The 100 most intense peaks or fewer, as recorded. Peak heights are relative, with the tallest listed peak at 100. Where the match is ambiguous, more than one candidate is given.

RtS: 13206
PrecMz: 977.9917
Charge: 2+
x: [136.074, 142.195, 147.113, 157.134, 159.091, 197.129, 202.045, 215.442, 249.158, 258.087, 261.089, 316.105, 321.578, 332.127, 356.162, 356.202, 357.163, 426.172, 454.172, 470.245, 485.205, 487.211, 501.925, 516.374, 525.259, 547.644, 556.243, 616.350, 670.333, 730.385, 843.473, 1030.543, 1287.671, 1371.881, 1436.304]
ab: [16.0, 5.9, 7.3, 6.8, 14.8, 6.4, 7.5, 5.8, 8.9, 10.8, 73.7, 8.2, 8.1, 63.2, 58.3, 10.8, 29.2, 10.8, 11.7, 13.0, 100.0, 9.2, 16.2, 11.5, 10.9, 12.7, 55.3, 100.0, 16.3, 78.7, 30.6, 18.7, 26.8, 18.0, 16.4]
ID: (-17.03)-QIMEAIEQWINPC(+57.02)VLK
Posterior probability: 0.90
Formula: C88H139N21O25S2
Calculated monoisotopic mass: 1953.9692 Da
Mass error: -0.2 ppm
Intensity explained: 70%
Bond coverage: 7 of 15
Peaks accounted for: 616.350 (y5+), 485.205 (b4+), 730.385 (y6+), 261.089 (ME internal), 332.127 (MEA internal), 356.162 (b3+), 556.243 (b5+), 843.473 (y7+), 357.163 (b3+ isotope), 159.091 (imm. W), 470.245 (PC(+57.02)VL internal), 147.113 (y1+), 197.129 (a2+)

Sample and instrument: Sample origin: Schistosoma mansoni. Conditions of this sample: material: male posterior third (back end); time: adult, 45 days after mouse infection; sex: male. Digestion protease: trypsin.